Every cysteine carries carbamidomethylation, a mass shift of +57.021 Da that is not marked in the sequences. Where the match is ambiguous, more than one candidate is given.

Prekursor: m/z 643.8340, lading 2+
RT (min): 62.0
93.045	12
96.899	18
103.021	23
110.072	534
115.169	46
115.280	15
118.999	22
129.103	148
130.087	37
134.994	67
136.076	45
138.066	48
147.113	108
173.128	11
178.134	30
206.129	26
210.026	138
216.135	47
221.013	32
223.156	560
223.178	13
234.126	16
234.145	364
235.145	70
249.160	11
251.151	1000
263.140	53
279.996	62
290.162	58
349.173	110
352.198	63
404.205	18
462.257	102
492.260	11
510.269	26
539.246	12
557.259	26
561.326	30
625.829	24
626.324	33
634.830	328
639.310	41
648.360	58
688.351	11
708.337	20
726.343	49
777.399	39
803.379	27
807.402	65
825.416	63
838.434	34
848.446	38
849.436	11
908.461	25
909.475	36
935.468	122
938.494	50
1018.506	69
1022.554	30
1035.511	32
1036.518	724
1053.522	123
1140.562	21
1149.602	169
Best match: HLTSAQ(+0.98)SVLDSK
Confidence: almost certain, 99%
Mods: deamidation on Q6
Formula: C54H91N15O21
Explained intensity: 82%
Cleavages seen: 10 of 11
Peak identities:
110.07: imm H
129.10: y(1)-H2O
130.09: y(1)-NH3
147.11: y(1)
216.14: y(2)-H2O
223.16: a(2)
234.15: y(2)
251.15: b(2)
349.17: y(3)
352.20: b(3)
404.21: b(8)-H2O^2
462.26: y(4)
492.26: b(5)-H2O
510.27: b(5)
561.33: y(5)
634.83: precursor-H2O^2
639.31: b(6)
648.36: y(6)
708.34: b(7)-H2O
726.34: b(7)
777.40: y(7)
807.40: b(8)-H2O
825.42: b(8)
935.47: y(9)
938.49: b(9)
1018.51: y(10)-H2O
1035.51: b(10)-H2O
1036.52: y(10)
1053.52: b(10)
1140.56: b(11)
1149.60: y(11)

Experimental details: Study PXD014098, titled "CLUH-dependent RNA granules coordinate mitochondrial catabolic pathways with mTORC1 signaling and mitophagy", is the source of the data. Biological source: Mus musculus. Recorded for this sample: material: primary hepatocytes; genotype: liver-specific Cluh knockout. Proteolysis was carried out with trypsin. Instrument: Q Exactive (fragmentation by HCD).